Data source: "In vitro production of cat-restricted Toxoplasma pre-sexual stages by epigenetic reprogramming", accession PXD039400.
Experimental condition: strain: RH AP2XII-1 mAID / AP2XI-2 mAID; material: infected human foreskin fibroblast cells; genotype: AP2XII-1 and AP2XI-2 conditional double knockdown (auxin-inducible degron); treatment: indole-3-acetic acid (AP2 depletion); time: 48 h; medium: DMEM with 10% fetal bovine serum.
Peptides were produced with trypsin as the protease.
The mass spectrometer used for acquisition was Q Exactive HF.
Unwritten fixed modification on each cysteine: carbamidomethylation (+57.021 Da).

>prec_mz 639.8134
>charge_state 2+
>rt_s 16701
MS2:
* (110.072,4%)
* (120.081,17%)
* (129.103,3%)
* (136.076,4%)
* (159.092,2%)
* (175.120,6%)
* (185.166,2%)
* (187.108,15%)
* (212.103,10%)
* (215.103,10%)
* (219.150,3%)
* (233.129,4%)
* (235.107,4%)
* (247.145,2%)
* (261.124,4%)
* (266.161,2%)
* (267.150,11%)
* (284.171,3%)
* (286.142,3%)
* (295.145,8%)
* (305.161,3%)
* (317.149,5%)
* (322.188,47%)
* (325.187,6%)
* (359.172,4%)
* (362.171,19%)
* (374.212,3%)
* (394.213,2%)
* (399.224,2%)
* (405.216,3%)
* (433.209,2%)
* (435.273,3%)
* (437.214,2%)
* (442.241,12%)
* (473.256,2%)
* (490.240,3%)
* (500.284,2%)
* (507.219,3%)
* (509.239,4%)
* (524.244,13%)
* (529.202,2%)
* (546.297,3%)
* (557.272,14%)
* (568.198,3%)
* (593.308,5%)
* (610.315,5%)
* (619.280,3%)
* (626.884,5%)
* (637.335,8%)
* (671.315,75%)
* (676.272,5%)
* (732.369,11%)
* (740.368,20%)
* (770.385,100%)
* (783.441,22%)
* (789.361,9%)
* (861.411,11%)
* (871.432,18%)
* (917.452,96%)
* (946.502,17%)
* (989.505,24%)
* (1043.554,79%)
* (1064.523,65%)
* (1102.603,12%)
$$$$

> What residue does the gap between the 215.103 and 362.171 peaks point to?
The spacing comes out at 147.068. That corresponds to phenylalanine (F), residue mass 147.068.

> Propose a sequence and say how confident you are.
1. DVFFVFSDFR [0.99]

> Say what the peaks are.
770.385 (y6), 917.452 (y7), 671.315 (y5), 1064.523 (y8), 322.188 (y2), 362.171 (b3), 120.081 (imm(F)), 187.108 (a2), 524.244 (y4), 267.150 (int FF-CO), 215.103 (b2), 295.145 (int FF), 175.120 (y1), 235.107 (int FS), 509.239 (b4), 219.150 (int VF-CO), 305.161 (y2-NH3), 507.219 (y4-NH3), 437.214 (y3), 394.213 (int VFF), 247.145 (int VF)
Apparently also in the isolation window: LGLDFPNLPYLIDGTHK, charge 3, m/z 638.35; its peaks: 284.171 (y2), 399.224 (b4), 442.241 (y4), 557.272 (y5), 783.441 (y7), 946.502 (y8), 1043.554 (y9)